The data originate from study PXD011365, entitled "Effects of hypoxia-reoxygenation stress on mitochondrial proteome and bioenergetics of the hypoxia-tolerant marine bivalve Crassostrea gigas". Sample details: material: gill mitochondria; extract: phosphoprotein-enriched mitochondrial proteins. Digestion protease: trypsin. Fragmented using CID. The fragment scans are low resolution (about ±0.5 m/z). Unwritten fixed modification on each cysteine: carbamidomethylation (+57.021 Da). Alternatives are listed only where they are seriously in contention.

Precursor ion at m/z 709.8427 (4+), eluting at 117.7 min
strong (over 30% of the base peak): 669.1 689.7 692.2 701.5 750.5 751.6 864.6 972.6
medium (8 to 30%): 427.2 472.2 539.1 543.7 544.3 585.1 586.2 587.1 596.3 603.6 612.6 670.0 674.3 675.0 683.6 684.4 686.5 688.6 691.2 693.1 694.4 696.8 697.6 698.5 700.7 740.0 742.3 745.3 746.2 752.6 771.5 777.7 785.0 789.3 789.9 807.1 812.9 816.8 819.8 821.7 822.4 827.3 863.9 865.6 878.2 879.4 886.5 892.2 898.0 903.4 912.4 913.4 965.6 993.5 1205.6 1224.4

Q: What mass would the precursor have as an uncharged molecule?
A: With 1.00728 as the proton mass, (m/z − 1.00728) × 4 = 2835.342 Da.

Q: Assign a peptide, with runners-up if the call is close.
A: [Gln->pyro-Glu]-QMDNLWHTTNIYLHPTIHQYAEK
Estimated probability: 99%
Close rivals: nothing close

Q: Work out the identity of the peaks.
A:
472.2: b4
585.1: b5
586.2: b5 iso1
669.1: y11^2+
689.7: y17^3+
750.5: y12^2+
771.5: b6
807.1: y13^2+
863.9: y14^2+
972.6: y8-NH3
1224.4: b10